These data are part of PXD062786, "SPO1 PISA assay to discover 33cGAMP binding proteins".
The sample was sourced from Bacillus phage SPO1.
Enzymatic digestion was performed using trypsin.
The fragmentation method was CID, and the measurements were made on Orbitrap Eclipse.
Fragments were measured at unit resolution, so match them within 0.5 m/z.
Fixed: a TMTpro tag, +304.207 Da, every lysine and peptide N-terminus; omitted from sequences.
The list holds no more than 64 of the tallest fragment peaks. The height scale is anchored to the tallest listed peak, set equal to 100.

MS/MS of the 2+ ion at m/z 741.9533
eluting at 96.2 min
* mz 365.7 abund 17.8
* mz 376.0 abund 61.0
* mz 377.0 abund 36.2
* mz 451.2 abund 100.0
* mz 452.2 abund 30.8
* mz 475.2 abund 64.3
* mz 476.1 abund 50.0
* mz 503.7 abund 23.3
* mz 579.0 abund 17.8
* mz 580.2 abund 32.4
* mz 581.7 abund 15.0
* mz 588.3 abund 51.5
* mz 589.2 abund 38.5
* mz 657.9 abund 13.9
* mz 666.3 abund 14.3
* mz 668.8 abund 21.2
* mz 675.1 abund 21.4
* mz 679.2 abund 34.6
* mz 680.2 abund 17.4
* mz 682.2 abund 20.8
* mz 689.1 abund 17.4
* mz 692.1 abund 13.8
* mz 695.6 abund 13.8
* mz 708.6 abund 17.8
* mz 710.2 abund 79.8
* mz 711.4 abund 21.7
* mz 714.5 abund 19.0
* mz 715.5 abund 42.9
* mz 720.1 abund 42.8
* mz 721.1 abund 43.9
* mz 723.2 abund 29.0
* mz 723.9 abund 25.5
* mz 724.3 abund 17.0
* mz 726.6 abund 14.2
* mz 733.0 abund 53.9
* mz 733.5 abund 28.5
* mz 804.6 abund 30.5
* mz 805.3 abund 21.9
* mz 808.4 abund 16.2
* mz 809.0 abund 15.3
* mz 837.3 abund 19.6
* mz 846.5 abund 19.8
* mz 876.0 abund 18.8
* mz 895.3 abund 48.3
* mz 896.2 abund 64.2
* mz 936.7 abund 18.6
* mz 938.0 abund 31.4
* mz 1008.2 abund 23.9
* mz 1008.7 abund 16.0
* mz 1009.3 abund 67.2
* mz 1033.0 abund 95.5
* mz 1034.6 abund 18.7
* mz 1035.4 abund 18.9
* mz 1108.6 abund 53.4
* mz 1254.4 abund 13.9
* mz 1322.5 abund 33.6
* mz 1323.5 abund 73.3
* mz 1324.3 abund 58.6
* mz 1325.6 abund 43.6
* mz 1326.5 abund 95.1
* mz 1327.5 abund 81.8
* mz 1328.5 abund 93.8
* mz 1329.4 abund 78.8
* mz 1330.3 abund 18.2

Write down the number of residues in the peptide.
A total of 8 residues.

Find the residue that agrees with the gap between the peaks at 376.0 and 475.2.
Measured gap 99.2 versus residue mass 99.1: a match to valine (V).

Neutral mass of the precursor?
With 1.00728 as the proton mass, (m/z − 1.00728) × 2 = 1481.892 Da.

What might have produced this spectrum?
AVISEVEK
ID confidence: almost certain, 99%

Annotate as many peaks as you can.
- 451.2: y(1)
- 580.2: y(2)
- 679.2: y(3)
- 808.4: y(4)
- 895.3: y(5)
- 1008.7: y(6)
- 376.0: b(1)
- 475.2: b(2)
- 588.3: b(3)
- 733.0: parent-H2O++
- 452.2: y(1) isotope
- 680.2: y(3) isotope

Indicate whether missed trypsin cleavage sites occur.
Missed sites: 0.

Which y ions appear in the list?
y1, y2, y3, y4, y5 and y6.